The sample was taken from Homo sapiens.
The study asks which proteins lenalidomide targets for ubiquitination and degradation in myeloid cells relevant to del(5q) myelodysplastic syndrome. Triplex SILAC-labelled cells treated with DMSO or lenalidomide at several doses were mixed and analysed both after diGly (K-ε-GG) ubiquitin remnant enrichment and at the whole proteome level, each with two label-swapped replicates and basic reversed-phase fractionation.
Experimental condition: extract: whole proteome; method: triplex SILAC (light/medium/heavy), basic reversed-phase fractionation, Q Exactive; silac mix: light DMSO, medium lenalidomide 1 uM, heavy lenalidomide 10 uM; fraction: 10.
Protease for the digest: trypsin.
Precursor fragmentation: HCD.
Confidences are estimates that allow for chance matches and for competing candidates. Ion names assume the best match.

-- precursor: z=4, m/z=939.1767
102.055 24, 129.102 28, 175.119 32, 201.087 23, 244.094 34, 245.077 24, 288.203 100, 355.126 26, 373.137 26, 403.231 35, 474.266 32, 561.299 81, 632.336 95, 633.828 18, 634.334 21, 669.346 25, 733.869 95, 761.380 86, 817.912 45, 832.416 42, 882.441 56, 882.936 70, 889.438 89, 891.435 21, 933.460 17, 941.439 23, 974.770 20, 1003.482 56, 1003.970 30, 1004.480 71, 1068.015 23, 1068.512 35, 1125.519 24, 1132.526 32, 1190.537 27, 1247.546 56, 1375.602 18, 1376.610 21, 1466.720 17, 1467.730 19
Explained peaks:
- y1 +R, 175.119
- y2 +L, 288.203
- y3 +D, 403.231
- y4 +A, 474.266
- y5 +S, 561.299
- y6 +A, 632.336
- y7 +E, 761.380
- y9 +GA, 889.438
- y10 +N, 1003.482
- y11 +E, 1132.526
- y12 +D, 1247.546
- y13 +Q, 1375.602
- b2 +AE, 201.087
- b8, 832.416
- b9 +T, 933.460
- b12(2+) +PHV, 633.828
- b13(2+) +A, 669.346
- b14 +E, 1466.720
- b14(2+), 733.869
- b16(2+) +PA, 817.912
- b17(2+) +E, 882.441
- b19(2+) +NE, 1003.970
- b20(2+) +Q, 1068.015
- b21(2+) +D, 1125.519
- b27(3+), 974.770
- int EN, 244.094
- int DE, 245.077
- int ENE-H2O, 355.126
- int ENE, 373.137
- Imm-E, 102.055
- b12(2+)+i, 634.334
- b17(2+)+i, 882.936
- b19(2+)+i, 1004.480
- b20(2+)+i, 1068.512
- y13+i, 1376.610
- b14+i, 1467.730
Best match: AELKTAMSTPHVAEPAENEQDEQDENGAEASADLR [firm]
Mods: none; Molecular formula: C152H241N45O64S; Calculated monoisotopic mass: 3752.6708 Da; Mass error: +1.8 ppm; Matched intensity: 94%; From protein: Moesin (MSN, P26038); Residues: 461-495; Precursor neutral mass: 3752.678 Da